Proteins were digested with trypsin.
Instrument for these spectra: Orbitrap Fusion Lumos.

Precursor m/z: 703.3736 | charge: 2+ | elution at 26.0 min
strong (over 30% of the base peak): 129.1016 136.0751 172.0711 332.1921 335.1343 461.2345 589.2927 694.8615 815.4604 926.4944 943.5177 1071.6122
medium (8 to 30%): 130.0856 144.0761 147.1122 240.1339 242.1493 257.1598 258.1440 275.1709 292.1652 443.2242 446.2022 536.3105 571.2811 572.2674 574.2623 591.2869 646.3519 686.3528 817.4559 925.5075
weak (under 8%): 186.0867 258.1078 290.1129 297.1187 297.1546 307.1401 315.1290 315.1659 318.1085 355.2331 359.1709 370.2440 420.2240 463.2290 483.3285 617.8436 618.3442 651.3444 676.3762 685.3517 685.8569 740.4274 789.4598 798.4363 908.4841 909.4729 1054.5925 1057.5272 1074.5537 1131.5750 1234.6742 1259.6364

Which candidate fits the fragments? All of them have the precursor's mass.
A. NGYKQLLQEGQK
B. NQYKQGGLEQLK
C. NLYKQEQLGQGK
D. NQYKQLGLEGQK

A; NGYKQLLQEGQK. How many b and y ions match? 20 for A, 3 for B, 5 for C and 8 for D.

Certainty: 99%
Explained peaks: 147.1122 y1, 275.1709 y2, 332.1921 y3, 461.2345 y4, 589.2927 y5, 815.4604 y7, 943.5177 y8, 1071.6122 y9, 536.3105 y9++, 1234.6742 y10, 617.8436 y10++, 646.3519 y11++, 172.0711 b2, 335.1343 b3, 463.2290 b4, 591.2869 b5, 817.4559 b7, 1074.5537 b9, 1131.5750 b10, 1259.6364 b11, 129.1016 y1-H2O, 130.0856 y1-NH3, 257.1598 y2-H2O, 258.1440 y2-NH3, 315.1659 y3-NH3, 443.2242 y4-H2O, 571.2811 y5-H2O, 572.2674 y5-NH3, 685.3517 y6-NH3, 798.4363 y7-NH3, 925.5075 y8-H2O, 926.4944 y8-NH3, 1054.5925 y9-NH3, 318.1085 b3-NH3, 446.2022 b4-NH3, 574.2623 b5-NH3, 1057.5272 b9-NH3, 144.0761 a2, 307.1401 a3, 789.4598 a7, 694.8615 precursor-NH3++, 186.0867 int GQ, 242.1493 int QL, 258.1078 int QE, 292.1652 int YK, 297.1187 int QEG-H2O, 315.1290 int QEG, 355.2331 int QLL, 370.2440 int KQL, 420.2240 int YKQ, 483.3285 int KQLL, 136.0751 imm(Y), 618.3442 y10++ 13C